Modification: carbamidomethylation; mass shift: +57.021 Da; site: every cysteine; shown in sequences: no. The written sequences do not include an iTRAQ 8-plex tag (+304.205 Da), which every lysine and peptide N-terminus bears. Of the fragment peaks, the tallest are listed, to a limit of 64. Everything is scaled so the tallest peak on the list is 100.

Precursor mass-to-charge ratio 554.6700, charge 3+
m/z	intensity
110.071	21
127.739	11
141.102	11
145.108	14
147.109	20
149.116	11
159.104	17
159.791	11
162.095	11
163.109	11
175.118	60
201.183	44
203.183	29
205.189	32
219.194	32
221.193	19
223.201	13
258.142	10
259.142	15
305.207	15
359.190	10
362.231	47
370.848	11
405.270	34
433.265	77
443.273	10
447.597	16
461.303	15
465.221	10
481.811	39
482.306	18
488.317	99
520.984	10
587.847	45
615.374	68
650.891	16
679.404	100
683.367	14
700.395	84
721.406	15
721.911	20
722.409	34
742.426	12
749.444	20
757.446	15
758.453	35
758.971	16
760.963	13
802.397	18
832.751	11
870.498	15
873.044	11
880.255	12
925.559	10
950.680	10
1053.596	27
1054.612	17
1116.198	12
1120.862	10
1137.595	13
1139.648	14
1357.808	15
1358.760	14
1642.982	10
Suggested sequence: GAPKPDLVTR
Conf.: 90%
Monoisotopic mass: 1661.0086 Da
Share of listed intensity explained: 39%
Species: Phaeodactylum tricornutum
Observed mass: 1660.988 Da
Ions assigned:
175.118,y1+
259.142,y2-NH3+
362.231,b1+
405.270,a2+
433.265,b2+
481.811,b4++
488.317,y4+
587.847,b6++
615.374,y8++
650.891,y9++
683.367,y6-NH3+
700.395,y6+

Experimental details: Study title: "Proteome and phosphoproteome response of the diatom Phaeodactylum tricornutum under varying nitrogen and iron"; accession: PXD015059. The sample was taken from Phaeodactylum tricornutum. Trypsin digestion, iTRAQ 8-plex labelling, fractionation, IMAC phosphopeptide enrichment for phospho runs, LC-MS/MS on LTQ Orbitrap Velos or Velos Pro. Sample details: material: cells. Proteolysis was carried out with trypsin. Measurements were performed with LTQ Orbitrap Velos as the instrument.